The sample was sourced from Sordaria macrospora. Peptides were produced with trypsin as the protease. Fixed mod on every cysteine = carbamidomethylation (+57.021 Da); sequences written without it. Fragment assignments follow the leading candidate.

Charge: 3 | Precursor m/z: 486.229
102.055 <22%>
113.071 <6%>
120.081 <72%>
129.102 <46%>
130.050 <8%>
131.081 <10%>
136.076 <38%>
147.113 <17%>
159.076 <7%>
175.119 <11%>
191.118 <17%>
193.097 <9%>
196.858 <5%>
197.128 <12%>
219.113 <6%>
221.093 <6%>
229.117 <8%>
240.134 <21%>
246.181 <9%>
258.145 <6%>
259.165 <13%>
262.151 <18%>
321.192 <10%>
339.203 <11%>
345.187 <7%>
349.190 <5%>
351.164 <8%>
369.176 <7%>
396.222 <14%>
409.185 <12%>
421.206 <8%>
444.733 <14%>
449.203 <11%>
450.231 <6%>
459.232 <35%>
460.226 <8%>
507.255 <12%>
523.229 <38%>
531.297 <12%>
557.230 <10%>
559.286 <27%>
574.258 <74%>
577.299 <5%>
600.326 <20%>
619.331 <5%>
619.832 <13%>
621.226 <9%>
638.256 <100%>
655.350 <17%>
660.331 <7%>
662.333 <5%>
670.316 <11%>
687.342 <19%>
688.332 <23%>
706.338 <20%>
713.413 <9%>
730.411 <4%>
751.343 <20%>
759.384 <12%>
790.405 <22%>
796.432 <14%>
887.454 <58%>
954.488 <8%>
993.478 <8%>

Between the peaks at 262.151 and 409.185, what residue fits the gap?
A residue mass of 147.035, that of methionine (M) with oxidation, matches the observed gap of 147.034.

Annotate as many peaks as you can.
{"175.119": "y1 +R", "262.151": "y2 +S", "409.185": "y3 +M[+15.9949]", "523.229": "y4 +N", "638.256": "y5 +D", "751.343": "y6 +I", "258.145": "b2 +EK", "577.299": "b5 +VGY", "706.338": "b6 +E", "345.187": "y3-CH4SO", "459.232": "y4-CH4SO", "574.258": "y5-CH4SO", "621.226": "y5-NH3", "687.342": "y6-CH4SO", "240.134": "b2-H2O", "339.203": "b3-H2O", "396.222": "b4-H2O", "559.286": "b5-H2O", "688.332": "b6-H2O", "102.055": "a1", "449.203": "internal VGYE", "136.076": "immonium Y"}

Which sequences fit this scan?
EKVGYEIDNM[+15.9949]SR
Match probability: 0.99

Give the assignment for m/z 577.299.
The signal at m/z 577.299 is annotated b5: the first 5 residues (EKVGY), charge 1+.

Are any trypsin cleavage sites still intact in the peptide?
Total missed: 1 (after K2).

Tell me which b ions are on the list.
b2, b5 and b6.